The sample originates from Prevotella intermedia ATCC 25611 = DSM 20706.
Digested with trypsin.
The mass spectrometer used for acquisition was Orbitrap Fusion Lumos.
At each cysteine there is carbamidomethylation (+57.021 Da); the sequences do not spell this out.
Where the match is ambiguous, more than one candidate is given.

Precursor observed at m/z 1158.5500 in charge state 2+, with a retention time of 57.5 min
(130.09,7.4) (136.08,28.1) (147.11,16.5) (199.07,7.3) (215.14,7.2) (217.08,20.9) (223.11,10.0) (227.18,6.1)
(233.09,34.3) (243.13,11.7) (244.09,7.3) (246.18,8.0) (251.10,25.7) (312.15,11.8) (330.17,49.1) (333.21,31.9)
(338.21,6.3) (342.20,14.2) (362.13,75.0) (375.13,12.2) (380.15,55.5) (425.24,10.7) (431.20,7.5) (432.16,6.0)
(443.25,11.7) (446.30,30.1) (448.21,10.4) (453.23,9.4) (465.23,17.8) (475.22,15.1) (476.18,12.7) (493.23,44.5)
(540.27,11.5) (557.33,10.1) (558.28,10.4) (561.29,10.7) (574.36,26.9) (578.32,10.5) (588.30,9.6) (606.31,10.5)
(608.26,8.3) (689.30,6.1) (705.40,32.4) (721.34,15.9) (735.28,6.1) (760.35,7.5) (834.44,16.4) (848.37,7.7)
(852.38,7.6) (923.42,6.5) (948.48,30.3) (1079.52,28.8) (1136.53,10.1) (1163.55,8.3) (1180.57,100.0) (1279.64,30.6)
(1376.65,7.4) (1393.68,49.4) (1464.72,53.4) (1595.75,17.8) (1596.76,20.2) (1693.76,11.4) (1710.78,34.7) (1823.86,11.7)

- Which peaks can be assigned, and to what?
  147.11 -> y1, 246.18 -> y2, 333.21 -> y3, 446.30 -> y4, 574.36 -> y5, 705.40 -> y6, 834.44 -> y7, 948.48 -> y8, 1079.52 -> y9, 1180.57 -> y10, 1279.64 -> y11, 1393.68 -> y12, 1464.72 -> y13, 1595.75 -> y14, 1710.78 -> y15, 1823.86 -> y16, 251.10 -> b2, 380.15 -> b3, 493.23 -> b4, 606.31 -> b5, 721.34 -> b6, 852.38 -> b7, 923.42 -> b8, 1136.53 -> b10, 130.09 -> y1-NH3, 557.33 -> y5-NH3, 1163.55 -> y10-NH3, 1376.65 -> y12-NH3, 1693.76 -> y15-NH3, 233.09 -> b2-H2O, 362.13 -> b3-H2O, 475.22 -> b4-H2O, 588.30 -> b5-H2O, 223.11 -> a2, 465.23 -> a4, 578.32 -> a5, 199.07 -> int SE-H2O, 215.14 -> int EL-CO, 217.08 -> int SE, 227.18 -> int LL, 243.13 -> int EL, 244.09 -> int NE, 312.15 -> int SEL-H2O, 330.17 -> int SEL, 342.20 -> int LLD, 375.13 -> int MNE, 431.20 -> int LDMA, 432.16 -> int DMAN, 443.25 -> int SELL, 476.18 -> int TMNE, 136.08 -> imm Y, 1596.76 -> y14 isotope

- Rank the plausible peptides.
  YSELLDMANVTMNEMQLSVK [near certain]

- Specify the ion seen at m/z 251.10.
  The peak at m/z 251.10 comes from b2, that is, the first 2 residues (YS), charge 1+.